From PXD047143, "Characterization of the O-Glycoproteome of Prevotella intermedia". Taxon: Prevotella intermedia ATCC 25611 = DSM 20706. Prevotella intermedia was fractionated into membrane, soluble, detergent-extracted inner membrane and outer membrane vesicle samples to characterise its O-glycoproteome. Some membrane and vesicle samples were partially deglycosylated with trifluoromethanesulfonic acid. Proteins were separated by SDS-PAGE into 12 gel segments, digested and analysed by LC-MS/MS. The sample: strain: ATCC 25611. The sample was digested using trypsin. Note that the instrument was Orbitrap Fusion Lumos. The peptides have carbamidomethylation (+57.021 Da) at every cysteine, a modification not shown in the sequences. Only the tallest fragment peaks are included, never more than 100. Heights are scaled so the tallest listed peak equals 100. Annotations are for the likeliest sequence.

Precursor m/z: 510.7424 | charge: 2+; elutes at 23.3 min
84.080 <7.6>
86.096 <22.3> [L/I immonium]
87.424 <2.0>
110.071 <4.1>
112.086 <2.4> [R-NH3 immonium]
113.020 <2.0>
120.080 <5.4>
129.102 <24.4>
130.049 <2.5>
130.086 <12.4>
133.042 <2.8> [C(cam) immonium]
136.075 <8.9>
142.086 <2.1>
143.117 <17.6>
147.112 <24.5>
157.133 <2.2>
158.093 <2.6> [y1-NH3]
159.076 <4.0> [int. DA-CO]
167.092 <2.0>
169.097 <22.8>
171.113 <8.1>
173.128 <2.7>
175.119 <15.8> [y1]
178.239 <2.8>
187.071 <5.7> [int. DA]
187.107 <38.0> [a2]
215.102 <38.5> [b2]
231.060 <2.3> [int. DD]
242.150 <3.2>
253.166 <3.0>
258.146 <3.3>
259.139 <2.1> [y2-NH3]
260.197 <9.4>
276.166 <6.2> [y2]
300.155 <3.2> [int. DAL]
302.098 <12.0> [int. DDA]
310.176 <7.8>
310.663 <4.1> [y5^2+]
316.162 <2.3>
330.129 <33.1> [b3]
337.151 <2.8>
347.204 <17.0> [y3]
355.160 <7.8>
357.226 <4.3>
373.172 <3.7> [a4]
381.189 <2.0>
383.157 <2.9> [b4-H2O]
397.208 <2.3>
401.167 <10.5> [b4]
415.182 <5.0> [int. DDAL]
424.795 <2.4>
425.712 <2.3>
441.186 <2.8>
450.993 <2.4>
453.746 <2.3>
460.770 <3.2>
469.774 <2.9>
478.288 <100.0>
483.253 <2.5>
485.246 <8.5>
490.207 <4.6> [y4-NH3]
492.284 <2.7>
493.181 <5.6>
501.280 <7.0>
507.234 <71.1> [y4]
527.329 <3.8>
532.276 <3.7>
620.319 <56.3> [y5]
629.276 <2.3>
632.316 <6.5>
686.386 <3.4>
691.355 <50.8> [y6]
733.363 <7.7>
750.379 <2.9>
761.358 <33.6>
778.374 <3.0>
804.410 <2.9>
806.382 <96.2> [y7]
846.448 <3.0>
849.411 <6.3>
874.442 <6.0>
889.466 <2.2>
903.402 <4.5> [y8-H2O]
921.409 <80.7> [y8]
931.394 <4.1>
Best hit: VDDALCATR [0.99]
Error: -0.3 ppm
Cleavages seen: 8 of 8
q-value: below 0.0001
Precursor neutral mass: 1019.470 Da